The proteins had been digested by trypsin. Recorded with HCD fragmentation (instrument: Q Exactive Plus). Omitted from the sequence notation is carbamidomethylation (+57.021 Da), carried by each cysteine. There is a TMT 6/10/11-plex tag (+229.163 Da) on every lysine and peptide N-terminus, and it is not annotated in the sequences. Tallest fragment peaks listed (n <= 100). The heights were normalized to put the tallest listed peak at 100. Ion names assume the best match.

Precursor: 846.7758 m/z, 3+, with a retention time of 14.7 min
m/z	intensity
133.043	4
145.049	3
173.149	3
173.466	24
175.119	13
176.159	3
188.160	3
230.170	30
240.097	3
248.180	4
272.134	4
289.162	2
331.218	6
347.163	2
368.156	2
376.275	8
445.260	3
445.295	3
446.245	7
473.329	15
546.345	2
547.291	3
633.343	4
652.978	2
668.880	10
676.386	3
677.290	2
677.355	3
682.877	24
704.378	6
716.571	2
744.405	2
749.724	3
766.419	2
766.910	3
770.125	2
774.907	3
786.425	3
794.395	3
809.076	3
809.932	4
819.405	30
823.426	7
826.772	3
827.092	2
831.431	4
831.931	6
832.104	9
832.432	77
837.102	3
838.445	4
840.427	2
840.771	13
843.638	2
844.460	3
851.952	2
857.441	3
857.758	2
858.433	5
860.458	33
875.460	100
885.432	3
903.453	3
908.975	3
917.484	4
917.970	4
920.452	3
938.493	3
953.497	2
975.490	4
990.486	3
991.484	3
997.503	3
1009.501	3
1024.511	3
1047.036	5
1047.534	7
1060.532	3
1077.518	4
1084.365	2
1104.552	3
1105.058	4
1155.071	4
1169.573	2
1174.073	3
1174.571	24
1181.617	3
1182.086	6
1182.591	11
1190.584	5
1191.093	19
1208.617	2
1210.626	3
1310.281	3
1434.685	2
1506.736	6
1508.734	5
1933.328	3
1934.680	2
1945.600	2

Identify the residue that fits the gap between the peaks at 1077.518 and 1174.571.
The two peaks differ by 97.053; this matches proline (P), residue mass 97.053.

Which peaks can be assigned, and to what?
175.119 -> y1; 289.162 -> y2; 677.355 -> y6; 875.460 -> y8; 990.486 -> y9; 1077.518 -> y10; 1174.571 -> y11; 766.419 -> y12^2; 809.932 -> y13^2; 860.458 -> y14^2; 917.970 -> y15^2; 953.497 -> y16^2; 1047.534 -> y18^2; 1104.552 -> y19^2; 331.218 -> b1; 445.260 -> b2; 633.343 -> b4; 704.378 -> b5; 819.405 -> b6; 920.452 -> b7; 682.877 -> b9^2; 832.432 -> b12^2; 1182.591 -> b19^2; 272.134 -> y2-17; 857.441 -> y8-18; 858.433 -> y8-17; 851.952 -> y14-17^2; 908.975 -> y15-18^2; 823.426 -> b12-18^2; 1009.501 -> b16-18^2; 1060.532 -> b17-17^2; 676.386 -> a5; 840.771 -> precursor-18^3; 445.295 -> int SK; 546.345 -> int TSK; 230.170 -> cleaved tag; 991.484 -> y9 M+1; 1105.058 -> y19^2 M+1

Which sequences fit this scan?
1. TNTSAN[Deamidated]TSKPSDPTSSTINR, 99%